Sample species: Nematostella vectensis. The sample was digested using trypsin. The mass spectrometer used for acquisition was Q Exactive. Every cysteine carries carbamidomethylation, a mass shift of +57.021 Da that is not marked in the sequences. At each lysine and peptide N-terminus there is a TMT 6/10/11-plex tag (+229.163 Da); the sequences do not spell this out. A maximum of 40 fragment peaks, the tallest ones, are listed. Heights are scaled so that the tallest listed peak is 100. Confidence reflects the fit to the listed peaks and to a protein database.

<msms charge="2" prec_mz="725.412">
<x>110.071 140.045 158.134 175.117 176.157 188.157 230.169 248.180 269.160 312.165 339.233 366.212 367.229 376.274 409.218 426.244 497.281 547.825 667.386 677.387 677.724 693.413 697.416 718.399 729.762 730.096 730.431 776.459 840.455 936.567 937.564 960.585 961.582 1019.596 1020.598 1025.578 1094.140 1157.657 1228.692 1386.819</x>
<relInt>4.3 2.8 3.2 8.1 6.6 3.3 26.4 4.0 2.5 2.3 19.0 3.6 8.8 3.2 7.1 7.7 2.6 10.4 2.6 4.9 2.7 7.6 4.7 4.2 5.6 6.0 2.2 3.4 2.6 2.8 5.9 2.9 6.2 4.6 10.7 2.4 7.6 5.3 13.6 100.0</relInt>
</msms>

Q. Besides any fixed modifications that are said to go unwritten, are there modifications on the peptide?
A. Yes, this peptide has oxidation on M2.

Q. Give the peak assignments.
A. y(1) +R 175.117, y(4) +PPG 426.244, y(5) +A 497.281, y(7) +GI 667.386, y(10) +GVL 936.567, b(1) +H 367.229, b(6) 840.455, y(3)-NH3 312.165, y(4)-NH3 409.218, y(11)-CH4SO 1019.596, b(6)-CH4SO 776.459, b(8)-CH4SO 960.585, a(1) 339.233, precursor-CH4SO^2+ 693.413, imm. H 110.071, whole tag 230.169

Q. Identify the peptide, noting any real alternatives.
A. HM(ox)GVLGIAPPGR (99%)